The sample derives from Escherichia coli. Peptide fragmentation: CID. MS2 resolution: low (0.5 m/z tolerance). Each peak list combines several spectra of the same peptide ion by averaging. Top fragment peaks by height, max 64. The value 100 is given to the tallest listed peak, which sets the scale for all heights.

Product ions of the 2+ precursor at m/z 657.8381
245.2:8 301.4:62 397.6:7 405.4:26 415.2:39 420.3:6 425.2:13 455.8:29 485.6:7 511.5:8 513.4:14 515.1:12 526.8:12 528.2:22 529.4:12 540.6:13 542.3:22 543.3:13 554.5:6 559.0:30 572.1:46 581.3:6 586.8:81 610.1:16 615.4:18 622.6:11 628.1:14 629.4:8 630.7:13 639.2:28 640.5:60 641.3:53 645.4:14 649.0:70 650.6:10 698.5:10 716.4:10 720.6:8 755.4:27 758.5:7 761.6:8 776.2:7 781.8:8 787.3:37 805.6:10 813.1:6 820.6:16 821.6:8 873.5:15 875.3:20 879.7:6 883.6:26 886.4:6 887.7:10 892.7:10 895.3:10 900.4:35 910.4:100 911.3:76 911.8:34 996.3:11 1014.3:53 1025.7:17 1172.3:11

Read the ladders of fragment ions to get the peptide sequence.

The precursor ion at m/z 657.8381 carries charge 2+, so its neutral mass is 1313.662 Da.

In the y series, reading runs from the C-terminus and begins at water plus a proton (19.018):
y ion 301.4: +282.4 = a stretch of undetermined residues
y ion 415.2: +113.8 = N
y ion 528.2: +113.0 = L/I
y ion 641.3: +113.1 = L/I
y ion 698.5: +57.2 = G
y ion 910.4: +211.9 = a gap consistent with D + P, or L/I + V
y ion 1025.7: +115.3 = D
y ion 1172.3: +146.6 = F
From the final y ion to the whole peptide (MH+): 142.4 = perhaps A + A

b ladder from the N-terminus, baseline proton = 1.007:
b ion 787.3: +786.3 = a stretch of undetermined residues
b ion 900.4: +113.1 = L/I
b ion 1014.3: +113.9 = N
Difference between MH+ less water and the last b ion: 282.4 = a stretch of undetermined residues

Partial sequence: (142.4 Da)FD(211.9 Da)GLLN(282.4 Da). Read L as L or I.

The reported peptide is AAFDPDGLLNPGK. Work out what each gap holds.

142.4 Da is AA, whose residues add up to 142.074.
211.9 Da is PD, whose residues add up to 212.080.
282.4 Da is PGK, whose residues add up to 282.169.
Peptide mass: 1313.662 Da (calculated).

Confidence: 0.99
Fragment annotation: 301.4 is y3 | 415.2 is y4 | 528.2 is y5 | 641.3 is y6 | 698.5 is y7 | 910.4 is y9 | 455.8 is y9++ | 1025.7 is y10 | 513.4 is y10++ | 1172.3 is y11 | 586.8 is y11++ | 622.6 is y12++ | 787.3 is b8 | 900.4 is b9 | 1014.3 is b10 | 996.3 is b10-H2O | 649.0 is prec-H2O++